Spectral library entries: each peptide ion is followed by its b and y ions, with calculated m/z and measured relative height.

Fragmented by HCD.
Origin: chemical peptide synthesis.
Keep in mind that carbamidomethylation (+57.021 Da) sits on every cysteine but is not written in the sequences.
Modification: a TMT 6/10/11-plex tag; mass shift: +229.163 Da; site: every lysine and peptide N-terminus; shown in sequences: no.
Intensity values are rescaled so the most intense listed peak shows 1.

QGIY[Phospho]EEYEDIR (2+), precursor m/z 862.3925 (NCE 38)
(175.119, 0.24)[y(1)] (288.203, 1.00)[y(2)] (358.229, 0.18)[b(1)] (403.230, 0.06)[y(3)] (415.250, 0.11)[b(2)] (528.334, 0.11)[b(3)]
(532.273, 0.01)[y(4)] (695.336, 0.05)[y(5)] (771.364, 0.04)[b(4)] (824.378, 0.03)[y(6)] (900.407, 0.05)[b(5)] (953.421, 0.01)[y(7)]
(1029.449, 0.07)[b(6)] (1192.512, 0.02)[b(7)] (1196.451, 0.01)[y(8)] (1321.555, 0.02)[b(8)] (1366.556, 0.04)[y(10)] (1436.582, 0.08)[b(9)]
(1549.666, 0.02)[b(10)]

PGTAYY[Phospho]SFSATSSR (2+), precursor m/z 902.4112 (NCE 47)
(175.119, 1.00)[y(1)] (262.151, 0.33)[y(2)] (349.183, 0.30)[y(3)] (384.244, 0.44)[b(2)] (450.231, 0.19)[y(4)] (485.292, 0.66)[b(3)]
(521.268, 0.22)[y(5)] (556.329, 0.86)[b(4)] (608.300, 0.15)[y(6)] (719.393, 0.61)[b(5)] (755.368, 0.11)[y(7)] (842.400, 0.08)[y(8)]
(962.422, 0.14)[b(6)] (1049.454, 0.08)[b(7)]

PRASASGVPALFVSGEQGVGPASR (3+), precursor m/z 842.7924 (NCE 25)
(175.119, 0.04)[y(1)] (262.151, 0.04)[y(2)] (430.241, 0.12)[y(4)] (478.280, 0.32)[b(8)^2] (487.262, 0.48)[y(5)] (522.757, 0.08)[y(11)^2]
(526.806, 0.08)[b(9)^2] (562.325, 0.40)[b(10)^2] (572.291, 0.08)[y(12)^2] (586.331, 0.08)[y(6)] (618.867, 0.80)[b(11)^2] (643.352, 0.32)[y(7)]
(645.826, 0.08)[y(13)^2] (692.401, 1.00)[b(12)^2] (741.935, 0.92)[b(13)^2] (771.411, 0.20)[y(8)] (785.451, 0.60)[b(14)^2] (786.412, 0.40)[y(16)^2]
(813.962, 0.12)[b(15)^2] (878.483, 0.24)[b(16)^2] (900.453, 0.16)[y(9)] (942.512, 0.32)[b(17)^2] (955.552, 0.48)[b(8)] (957.475, 0.48)[y(10)]
(971.023, 0.16)[b(18)^2] (1020.557, 0.48)[b(19)^2] (1044.507, 0.92)[y(11)] (1049.068, 0.16)[b(20)^2] (1123.642, 0.12)[b(10)] (1133.113, 0.08)[b(22)^2]
(1143.575, 0.40)[y(12)] (1236.726, 0.12)[b(11)] (1290.644, 0.28)[y(13)] (1383.795, 0.08)[b(12)] (1571.818, 0.08)[y(16)]

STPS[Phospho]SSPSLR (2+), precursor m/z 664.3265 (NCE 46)
(175.119, 1.00)[y(1)] (280.164, 0.17)[y(5)^2] (288.203, 0.15)[y(2)] (317.202, 0.62)[b(1)] (375.235, 0.05)[y(3)] (418.250, 0.63)[b(2)]
(472.288, 0.27)[y(4)] (559.320, 0.09)[y(5)] (646.352, 0.08)[y(6)]

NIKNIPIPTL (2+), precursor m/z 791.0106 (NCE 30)
(233.150, 0.06)[y(2)] (330.202, 0.50)[y(3)] (344.213, 0.02)[b(1)] (457.297, 0.02)[b(2)] (521.345, 0.59)[b(5)^2] (540.339, 0.05)[y(5)]
(569.871, 0.15)[b(6)^2] (626.413, 1.00)[b(7)^2] (674.939, 0.01)[b(8)^2] (725.463, 0.09)[b(9)^2] (814.555, 0.02)[b(3)] (928.598, 0.07)[b(4)]
(1041.682, 0.17)[b(5)] (1138.735, 0.02)[b(6)] (1251.819, 0.17)[b(7)]

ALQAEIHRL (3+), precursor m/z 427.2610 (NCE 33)
(213.135, 0.20)[y(3)^2] (269.677, 0.15)[y(4)^2] (288.203, 0.17)[y(2)] (301.207, 0.52)[b(1)] (334.198, 0.02)[y(5)^2] (369.716, 0.03)[y(6)^2]
(414.291, 0.99)[b(2)] (425.262, 1.00)[y(3)] (538.346, 0.66)[y(4)] (542.350, 0.70)[b(3)] (613.387, 0.37)[b(4)] (667.389, 0.35)[y(5)]
(738.426, 0.30)[y(6)] (742.430, 0.26)[b(5)] (855.514, 0.02)[b(6)] (866.484, 0.01)[y(7)]

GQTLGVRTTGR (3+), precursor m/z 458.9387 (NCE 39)
(175.119, 0.70)[y(1)] (232.140, 0.08)[y(2)] (287.192, 0.14)[b(1)] (295.672, 0.04)[y(5)^2] (333.188, 0.15)[y(3)] (345.206, 0.04)[y(6)^2]
(373.717, 0.08)[y(7)^2] (415.250, 0.47)[b(2)] (430.259, 0.20)[y(8)^2] (434.236, 0.47)[y(4)] (471.290, 0.13)[b(7)^2] (480.783, 0.10)[y(9)^2]
(516.298, 1.00)[b(3)] (544.812, 0.08)[y(10)^2] (572.338, 0.07)[b(9)^2] (590.337, 0.04)[y(5)] (600.849, 0.27)[b(10)^2] (629.382, 0.16)[b(4)]
(686.403, 0.48)[b(5)] (785.472, 0.04)[b(6)]

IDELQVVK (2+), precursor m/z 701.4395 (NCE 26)
(343.254, 0.43)[b(1)] (376.276, 0.97)[y(1)] (458.281, 1.00)[b(2)] (475.344, 0.62)[y(2)] (574.413, 0.44)[y(3)] (587.324, 0.65)[b(3)]
(700.408, 0.71)[b(4)] (702.471, 0.71)[y(4)] (815.555, 0.52)[y(5)] (828.466, 0.43)[b(5)] (927.535, 0.59)[b(6)] (944.598, 0.76)[y(6)]
(1026.603, 0.86)[b(7)] (1059.625, 0.67)[y(7)]

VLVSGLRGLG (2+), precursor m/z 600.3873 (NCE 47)
(189.123, 0.08)[y(2)] (246.145, 0.02)[y(3)] (329.239, 1.00)[b(1)] (402.246, 0.14)[y(4)] (442.323, 0.95)[b(2)] (477.819, 0.12)[b(7)^2]
(506.329, 0.01)[b(8)^2] (515.330, 0.05)[y(5)] (541.391, 0.46)[b(3)] (572.352, 0.15)[y(6)] (628.423, 0.27)[b(4)] (659.383, 0.20)[y(7)]
(685.445, 0.61)[b(5)] (758.452, 0.21)[y(8)] (798.529, 0.13)[b(6)] (871.536, 0.31)[y(9)]

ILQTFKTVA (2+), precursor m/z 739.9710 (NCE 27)
(343.254, 0.33)[b(1)] (456.338, 0.17)[b(2)] (584.397, 0.09)[b(3)] (595.389, 0.23)[b(6)^2] (645.913, 0.28)[b(7)^2] (647.429, 0.05)[y(4)]
(685.445, 0.05)[b(4)] (695.447, 1.00)[b(8)^2] (794.497, 0.05)[y(5)] (832.513, 0.02)[b(5)] (895.545, 0.07)[y(6)] (1023.604, 0.08)[y(7)]
(1136.688, 0.15)[y(8)]

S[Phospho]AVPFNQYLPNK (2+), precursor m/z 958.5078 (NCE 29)
(376.276, 0.15)[y(1)] (397.169, 0.14)[b(1)] (468.206, 0.07)[b(2)] (490.319, 0.03)[y(2)] (567.274, 0.76)[b(3)] (587.371, 1.00)[y(3)]
(675.374, 0.03)[y(9)^2] (700.456, 0.16)[y(4)] (811.395, 0.02)[b(5)] (863.519, 0.07)[y(5)] (925.438, 0.02)[b(6)] (991.577, 0.03)[y(6)]
(1053.497, 0.02)[b(7)] (1105.620, 0.03)[y(7)] (1216.560, 0.02)[b(8)] (1252.689, 0.01)[y(8)] (1329.644, 0.04)[b(9)] (1349.741, 0.26)[y(9)]
(1448.810, 0.02)[y(10)]

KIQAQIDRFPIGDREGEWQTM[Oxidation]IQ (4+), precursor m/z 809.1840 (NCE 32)
(147.076, 1.00)[y(1)] (260.160, 0.61)[y(2)] (294.218, 0.07)[b(1)^2] (350.760, 0.09)[b(2)^2] (407.196, 0.07)[y(3)] (414.789, 0.11)[b(3)^2]
(450.308, 0.05)[b(4)^2] (471.298, 0.16)[b(8)^3] (508.244, 0.05)[y(4)] (514.337, 0.05)[b(5)^2] (520.320, 0.05)[b(9)^3] (587.428, 0.02)[b(1)]
(590.366, 0.05)[b(11)^3] (628.392, 0.16)[b(7)^2] (647.716, 0.48)[b(13)^3] (699.749, 0.05)[b(14)^3] (706.443, 0.05)[b(8)^2] (742.763, 0.07)[b(15)^3]
(804.785, 0.18)[b(17)^3] (866.811, 0.09)[b(18)^3] (909.497, 0.30)[b(19)^3] (943.180, 0.34)[b(20)^3] (989.976, 0.02)[y(16)^2] (992.192, 0.55)[b(21)^3]
(1029.886, 0.16)[b(22)^3] (1255.777, 0.05)[b(7)] (1293.589, 0.02)[y(10)]

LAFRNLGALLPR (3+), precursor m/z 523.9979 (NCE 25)
(175.119, 0.34)[y(1)] (272.172, 0.10)[y(2)] (343.254, 0.06)[b(1)] (359.234, 0.34)[b(4)^2] (385.256, 0.08)[y(3)] (414.291, 0.07)[b(2)]
(416.256, 0.20)[b(5)^2] (472.798, 0.07)[b(6)^2] (498.340, 0.17)[y(4)] (505.317, 0.27)[y(9)^2] (536.827, 0.09)[b(8)^2] (561.360, 0.10)[b(3)]
(569.377, 0.08)[y(5)] (593.369, 0.32)[b(9)^2] (614.370, 0.18)[y(11)^2] (626.398, 0.39)[y(6)] (649.911, 1.00)[b(10)^2] (698.437, 0.13)[b(11)^2]
(739.482, 0.10)[y(7)] (853.525, 0.20)[y(8)]